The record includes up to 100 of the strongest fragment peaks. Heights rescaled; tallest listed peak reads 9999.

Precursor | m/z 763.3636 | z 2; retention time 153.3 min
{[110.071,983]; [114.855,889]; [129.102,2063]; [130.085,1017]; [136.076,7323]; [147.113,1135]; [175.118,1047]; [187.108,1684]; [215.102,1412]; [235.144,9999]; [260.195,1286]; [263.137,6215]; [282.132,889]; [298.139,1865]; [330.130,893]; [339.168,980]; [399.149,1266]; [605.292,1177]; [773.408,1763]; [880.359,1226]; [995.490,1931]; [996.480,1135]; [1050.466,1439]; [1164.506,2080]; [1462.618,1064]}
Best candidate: YVVNGLDC(+57.02)GC(+57.02)QLK
Confidence: 99%
Modified residues: carbamidomethylation on C8 and carbamidomethylation on C10; Formula: C64H104N18O21S2; Calculated mass: 1524.7065 Da; Cleavages seen: 6 of 12; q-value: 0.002
Annotated peaks: 129.102 -> y(1)-H2O | 130.085 -> y(1)-NH3 | 136.076 -> imm Y | 147.113 -> y(1) | 235.144 -> a(2) | 260.195 -> y(2) | 263.137 -> b(2) | 880.359 -> y(7) | 1050.466 -> y(9) | 1164.506 -> y(10)

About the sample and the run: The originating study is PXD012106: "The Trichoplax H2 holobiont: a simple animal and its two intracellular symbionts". The biological source of the sample is Trichoplax sp. H2. Experimental condition: material: whole animals. Proteolysis was carried out with trypsin. For these measurements the instrument was Q Exactive and fragmentation was done by HCD.